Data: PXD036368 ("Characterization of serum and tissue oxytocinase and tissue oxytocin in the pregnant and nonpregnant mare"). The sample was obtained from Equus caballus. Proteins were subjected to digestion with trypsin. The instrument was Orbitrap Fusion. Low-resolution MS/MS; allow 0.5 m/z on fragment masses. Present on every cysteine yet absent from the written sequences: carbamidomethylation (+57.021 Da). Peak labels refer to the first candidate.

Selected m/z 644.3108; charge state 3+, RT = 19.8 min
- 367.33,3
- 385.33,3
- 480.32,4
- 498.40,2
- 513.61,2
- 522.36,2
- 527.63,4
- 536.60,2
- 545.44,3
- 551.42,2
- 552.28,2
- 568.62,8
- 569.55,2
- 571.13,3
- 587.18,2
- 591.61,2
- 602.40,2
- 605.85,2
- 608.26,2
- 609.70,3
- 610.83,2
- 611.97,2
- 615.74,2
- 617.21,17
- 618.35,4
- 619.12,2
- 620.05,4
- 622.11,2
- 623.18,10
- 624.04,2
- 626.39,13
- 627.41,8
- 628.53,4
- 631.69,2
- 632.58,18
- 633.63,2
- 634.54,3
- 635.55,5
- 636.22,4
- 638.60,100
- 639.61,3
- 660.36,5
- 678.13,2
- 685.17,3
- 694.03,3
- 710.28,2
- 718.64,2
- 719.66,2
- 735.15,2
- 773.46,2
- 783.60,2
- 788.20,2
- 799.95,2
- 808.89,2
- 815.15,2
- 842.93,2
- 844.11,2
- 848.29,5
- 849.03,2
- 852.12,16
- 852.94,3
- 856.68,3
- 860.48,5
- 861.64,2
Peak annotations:
y(4): 545.44
y(14)(3+): 568.62
y(10)(2+): 620.05
precursor-H2O(3+): 638.60
y(5): 660.36
y(6): 773.46
y(14)(2+): 852.12
y(7): 860.48
y(7) iso1: 861.64
Call: EVSM[Oxidation]DDHKLSLDELQR, confident
Modifications: oxidation on M4 | Monoisotopic mass: 1929.9102 Da | Precursor mass error: +0.2 ppm | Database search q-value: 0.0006 | Order not shown by the fragments: E1-V2, S3-D6, H7-L9, E13-R16